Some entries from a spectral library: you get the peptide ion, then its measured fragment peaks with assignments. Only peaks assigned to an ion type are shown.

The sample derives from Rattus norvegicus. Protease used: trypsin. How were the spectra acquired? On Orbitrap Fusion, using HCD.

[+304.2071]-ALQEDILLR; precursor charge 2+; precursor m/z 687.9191
'158.093','134' [y1-NH3]
'175.119','984' [y1]
'199.181','91' [IL-CO internal]
'227.176','130' [IL internal]
'242.150','105' [LQ internal]
'271.177','215' [y2-NH3]
'288.203','112' [y2]
'305.215','277' [cleaved tag]
'348.257','111' [a1]
'373.136','119' [QED internal]
'376.252','318' [b1]
'384.261','68' [y3-NH3]
'401.288','139' [y3]
'486.220','138' [LQED internal]
'489.336','221' [b2]
'514.372','999' [y4]
'617.395','144' [b3]
'629.399','200' [y5]
'861.465','528' [b5]
'974.549','119' [b6]
'999.586','75' [y8]
Reliability: confident